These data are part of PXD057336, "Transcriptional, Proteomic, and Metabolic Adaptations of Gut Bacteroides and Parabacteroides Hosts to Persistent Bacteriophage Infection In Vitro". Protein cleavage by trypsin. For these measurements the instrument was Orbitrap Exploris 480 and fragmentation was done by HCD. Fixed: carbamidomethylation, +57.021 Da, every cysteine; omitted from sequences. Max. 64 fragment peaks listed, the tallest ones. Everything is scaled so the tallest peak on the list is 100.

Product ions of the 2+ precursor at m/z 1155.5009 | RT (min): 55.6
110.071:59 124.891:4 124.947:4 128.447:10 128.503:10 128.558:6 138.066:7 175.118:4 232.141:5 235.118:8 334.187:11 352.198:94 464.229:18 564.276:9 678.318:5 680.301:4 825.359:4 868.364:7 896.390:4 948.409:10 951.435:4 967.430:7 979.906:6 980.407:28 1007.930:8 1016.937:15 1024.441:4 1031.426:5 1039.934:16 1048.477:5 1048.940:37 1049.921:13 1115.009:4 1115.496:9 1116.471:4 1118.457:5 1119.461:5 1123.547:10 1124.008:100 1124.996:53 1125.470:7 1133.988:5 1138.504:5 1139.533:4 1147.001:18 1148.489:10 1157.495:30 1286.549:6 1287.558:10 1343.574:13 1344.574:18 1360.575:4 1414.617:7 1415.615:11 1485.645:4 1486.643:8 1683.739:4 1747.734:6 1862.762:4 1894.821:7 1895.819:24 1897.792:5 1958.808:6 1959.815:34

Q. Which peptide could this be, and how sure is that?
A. TLHPDNM(ox)AAGPASYGMTDTMGR
ID confidence: firm

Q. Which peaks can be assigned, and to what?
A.
110.07	H immonium
175.12	y1
232.14	y2
334.19	b3-H2O
352.20	b3
464.23	y4
564.28	b5
678.32	b6
680.30	y6
825.36	b7
868.36	y8
896.39	b8
967.43	b9
979.91	y19^2+
1024.44	b10
1031.43	y9
1039.93	b20^2+
1118.46	y10
1119.46	y10 isotope
1147.00	precursor-NH3^2+
1286.55	y12
1343.57	y13
1344.57	y13 isotope
1414.62	y14
1415.62	y14 isotope
1485.65	y15
1958.81	y19

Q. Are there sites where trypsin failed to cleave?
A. It has none.

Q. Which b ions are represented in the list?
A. b3, b5, b6, b7, b8, b9, b10 and b20.

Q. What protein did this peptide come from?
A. GGGtGRT protein (BT_0173, Q8ABD7, Bacteroides thetaiotaomicron), residues 268 to 289 (shared; other genes: 18).